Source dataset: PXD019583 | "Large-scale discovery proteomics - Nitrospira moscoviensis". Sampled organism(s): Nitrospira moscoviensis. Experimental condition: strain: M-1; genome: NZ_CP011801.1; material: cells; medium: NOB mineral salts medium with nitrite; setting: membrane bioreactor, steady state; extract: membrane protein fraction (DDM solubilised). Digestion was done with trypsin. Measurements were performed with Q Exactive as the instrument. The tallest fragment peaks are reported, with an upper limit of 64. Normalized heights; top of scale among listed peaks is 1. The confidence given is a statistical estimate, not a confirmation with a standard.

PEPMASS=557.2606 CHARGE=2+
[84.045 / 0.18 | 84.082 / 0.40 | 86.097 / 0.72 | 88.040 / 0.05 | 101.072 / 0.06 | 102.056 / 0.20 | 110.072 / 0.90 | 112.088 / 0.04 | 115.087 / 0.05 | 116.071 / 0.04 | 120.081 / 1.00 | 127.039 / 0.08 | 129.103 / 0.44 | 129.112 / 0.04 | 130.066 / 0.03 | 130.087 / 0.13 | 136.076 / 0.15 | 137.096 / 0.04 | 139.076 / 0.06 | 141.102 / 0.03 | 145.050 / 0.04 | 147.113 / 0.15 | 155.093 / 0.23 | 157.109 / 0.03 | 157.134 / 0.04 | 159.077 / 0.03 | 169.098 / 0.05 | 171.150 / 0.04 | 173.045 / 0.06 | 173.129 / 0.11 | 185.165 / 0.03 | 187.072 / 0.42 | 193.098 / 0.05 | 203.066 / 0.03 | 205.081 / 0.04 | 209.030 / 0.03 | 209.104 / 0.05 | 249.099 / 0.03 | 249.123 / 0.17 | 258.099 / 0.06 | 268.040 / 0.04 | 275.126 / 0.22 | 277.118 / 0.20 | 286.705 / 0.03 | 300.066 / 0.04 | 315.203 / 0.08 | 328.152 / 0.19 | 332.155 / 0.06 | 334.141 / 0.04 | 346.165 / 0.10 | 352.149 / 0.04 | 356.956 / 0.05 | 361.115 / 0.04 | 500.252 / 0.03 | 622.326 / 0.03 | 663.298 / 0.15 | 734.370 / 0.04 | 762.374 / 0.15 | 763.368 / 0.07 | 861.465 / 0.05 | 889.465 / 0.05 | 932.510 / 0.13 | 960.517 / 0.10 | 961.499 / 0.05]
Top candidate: HHAPYGVFEG 98%
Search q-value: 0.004
Measured neutral mass: 1112.507 Da
Order taken from the database: P4-G6, E9-G10
Fragment assignments:
| m/z | ion |
|---|---|
| 84.045 | imm(E-H2O) |
| 102.056 | imm(E) |
| 110.072 | imm(H) |
| 120.081 | imm(F) |
| 136.076 | imm(Y) |
| 141.102 | internal-AP-CO |
| 169.098 | internal-AP |
| 187.072 | y2-H2O |
| 205.081 | y2 |
| 209.104 | internal-HA |
| 249.123 | internal-FE-CO |
| 275.126 | b2 |
| 277.118 | internal-FE |
| 328.152 | b3-H2O |
| 332.155 | b6++ |
| 334.141 | y3-H2O |
| 346.165 | b3 |
| 352.149 | y3 |
| 663.298 | b6 |
| 734.370 | a7 |
| 762.374 | b7 |